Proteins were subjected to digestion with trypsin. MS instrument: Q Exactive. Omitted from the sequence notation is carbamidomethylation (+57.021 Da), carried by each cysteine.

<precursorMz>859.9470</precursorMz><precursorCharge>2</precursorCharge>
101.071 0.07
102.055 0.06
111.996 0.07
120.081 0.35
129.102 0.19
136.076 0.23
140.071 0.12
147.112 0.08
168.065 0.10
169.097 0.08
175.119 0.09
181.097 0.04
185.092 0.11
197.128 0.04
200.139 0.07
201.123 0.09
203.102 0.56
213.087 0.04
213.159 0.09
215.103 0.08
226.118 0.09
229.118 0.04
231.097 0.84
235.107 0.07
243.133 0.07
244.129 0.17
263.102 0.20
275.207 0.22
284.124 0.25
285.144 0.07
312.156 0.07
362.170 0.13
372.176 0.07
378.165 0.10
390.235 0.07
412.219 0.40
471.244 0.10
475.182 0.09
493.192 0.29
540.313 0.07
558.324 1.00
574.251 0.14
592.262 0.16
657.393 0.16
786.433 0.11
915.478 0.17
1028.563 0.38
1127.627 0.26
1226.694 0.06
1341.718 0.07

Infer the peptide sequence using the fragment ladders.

The precursor appears at m/z 859.9470 with charge 2+; its neutral mass is 1717.879 Da.

Reading the y ions from the C-terminus, with water plus a proton (19.018) as the start:
y1 147.112: +128.094 = K
y2 275.207: +128.095 = K
y3 390.235: +115.028 = D
y5 558.324: +168.089 = a gap (could be A + P, in either order)
y6 657.393: +99.069 = V
y7 786.433: +129.040 = E
y8 915.478: +129.045 = E
y9 1028.563: +113.085 = L/I
y10 1127.627: +99.064 = V
y11 1226.694: +99.067 = V
y12 1341.718: +115.024 = D
From the last y ion to the whole peptide (MH+): 377.17 = an unassigned stretch

b series | from N-terminus | start H+ (1.007):
b2 231.097: +230.090 = a gap (could be E + T, or M + V, in either order)
b3 378.165: +147.068 = F
b4 493.192: +115.027 = D
b5 592.262: +99.070 = V

The steps fix [gap 230.090]FDVVLEEV[gap 168.089]DKK, where a mass stands for residues that they leave open. L stands for leucine or isoleucine, which have the same mass.

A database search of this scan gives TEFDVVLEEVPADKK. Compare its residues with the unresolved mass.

- TE: calculated 230.090, observed 230.090
- PA: calculated 168.090, observed 168.089
Peptide mass: 1717.877 Da (calculated).

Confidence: 99%
Peak labels: 102.06 (immonium E), 120.08 (immonium F), 129.10 (y1-H2O), 147.11 (y1), 169.10 (int(PA)), 197.13 (int(VP)), 201.12 (int(EV-CO)), 203.10 (a2), 213.09 (b2-H2O), 213.16 (int(VL)), 215.10 (int(DV)), 229.12 (int(EV)), 231.10 (b2), 235.11 (int(FD-CO)), 243.13 (int(LE)), 244.13 (int(DK)), 263.10 (int(FD)), 275.21 (y2), 284.12 (int(PAD)), 362.17 (int(FDV)), 372.18 (int(LEE)), 378.17 (b3), 390.24 (y3), 412.22 (int(PADK)), 471.24 (int(VLEE)), 475.18 (b4-H2O), 493.19 (b4), 540.31 (y5-H2O), 558.32 (y5), 574.25 (b5-H2O), 592.26 (b5), 657.39 (y6), 786.43 (y7), 915.48 (y8), 1028.56 (y9), 1127.63 (y10), 1226.69 (y11), 1341.72 (y12)